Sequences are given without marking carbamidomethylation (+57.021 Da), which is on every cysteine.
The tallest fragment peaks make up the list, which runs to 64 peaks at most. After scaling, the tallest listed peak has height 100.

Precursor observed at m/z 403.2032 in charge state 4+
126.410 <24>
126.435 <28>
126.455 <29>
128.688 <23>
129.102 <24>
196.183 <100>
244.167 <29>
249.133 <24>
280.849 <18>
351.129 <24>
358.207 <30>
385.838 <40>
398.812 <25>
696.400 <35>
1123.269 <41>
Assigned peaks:
y1-H2O: 129.102
y2: 244.167
b2-NH3: 249.133
y3: 358.207
y6: 696.400
What it could be:
* KHYTCSHPQINPK: 90%
Modified residues: only the fixed ones | Chemical formula: C70H108N22O20S | Calculated mass: 1608.7831 Da | Precursor error: +0.4 ppm | Intensity explained: 29% | Bonds covered: 3 of 12 | Protein: Glutathione S-transferase omega-like 2 (SMACR_01776, A0A8S9A670) | Protein positions: 385-397 | Protein's organism: Sordaria macrospora | Neutral mass: 1608.784 Da

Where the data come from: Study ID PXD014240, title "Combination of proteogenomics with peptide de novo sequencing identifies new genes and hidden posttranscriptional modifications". The sample is from Sordaria macrospora. Recorded for this sample: strain: R19027 (wild type); genotype: wild type; genome: PRJNA391581; material: mycelium; time: 7 days; medium: BMM liquid medium; method: trypsin digestion, pH 8. Proteins were digested with trypsin.